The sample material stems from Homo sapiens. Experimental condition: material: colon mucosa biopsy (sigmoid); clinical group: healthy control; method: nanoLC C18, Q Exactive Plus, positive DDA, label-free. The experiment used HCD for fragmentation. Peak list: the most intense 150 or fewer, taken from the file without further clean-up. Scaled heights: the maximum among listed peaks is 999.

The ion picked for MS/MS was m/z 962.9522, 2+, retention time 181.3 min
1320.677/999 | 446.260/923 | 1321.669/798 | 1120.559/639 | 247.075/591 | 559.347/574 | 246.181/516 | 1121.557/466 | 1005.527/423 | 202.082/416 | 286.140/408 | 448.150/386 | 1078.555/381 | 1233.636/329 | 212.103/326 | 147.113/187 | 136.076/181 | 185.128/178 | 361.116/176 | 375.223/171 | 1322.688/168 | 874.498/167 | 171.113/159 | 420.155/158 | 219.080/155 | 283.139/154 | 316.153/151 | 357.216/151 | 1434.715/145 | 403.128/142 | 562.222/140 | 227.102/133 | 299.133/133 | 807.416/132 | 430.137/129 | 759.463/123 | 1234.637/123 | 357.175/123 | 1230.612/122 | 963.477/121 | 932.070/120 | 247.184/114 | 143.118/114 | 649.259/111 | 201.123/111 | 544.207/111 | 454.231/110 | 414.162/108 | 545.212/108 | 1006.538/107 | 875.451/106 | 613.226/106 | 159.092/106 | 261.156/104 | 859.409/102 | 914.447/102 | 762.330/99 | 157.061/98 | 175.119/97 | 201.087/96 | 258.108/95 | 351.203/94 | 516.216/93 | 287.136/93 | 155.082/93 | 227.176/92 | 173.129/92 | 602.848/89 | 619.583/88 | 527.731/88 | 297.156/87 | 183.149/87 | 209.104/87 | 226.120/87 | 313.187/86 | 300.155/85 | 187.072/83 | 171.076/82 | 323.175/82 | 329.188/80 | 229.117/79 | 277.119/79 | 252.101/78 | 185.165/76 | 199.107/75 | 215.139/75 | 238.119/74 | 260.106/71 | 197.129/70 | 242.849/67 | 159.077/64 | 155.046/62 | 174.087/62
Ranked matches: {"MDNSR(+0.98)SLDMDSIIAEVK": "99%"}
Modified residues: citrullination on R5 | Error: -1.0 ppm | Intensity explained: 58% | Cleavages seen: 14 of 16 | From protein: Keratin, type II cytoskeletal 8 (KRT8, P05787) | Position in protein: 248-264 | Neutral mass: 1923.890 Da
Matched peaks:
  147.113 y1+
  246.181 y2+
  375.223 y3+
  446.260 y4+
  559.347 y5+
  759.463 y7+
  874.498 y8+
  1005.527 y9+
  1120.559 y10+
  1233.636 y11+
  1320.677 y12+
  247.075 b2+
  361.116 b3+
  448.150 b4+
  357.216 y3-H2O+
  430.137 b4-H2O+
  219.080 a2+
  420.155 a4+
  173.129 internal-SL-CO
  174.087 internal-NS-CO
  185.128 internal-IA
  201.087 internal-AE
  201.123 internal-SL
  202.082 internal-NS
  227.176 internal-II
  229.117 internal-LD
  300.155 internal-AEV
  316.153 internal-SLD
  247.184 y2+ iso1
  1006.538 y9+ iso1
  1121.557 y10+ iso1
  1234.637 y11+ iso1
  1321.669 y12+ iso1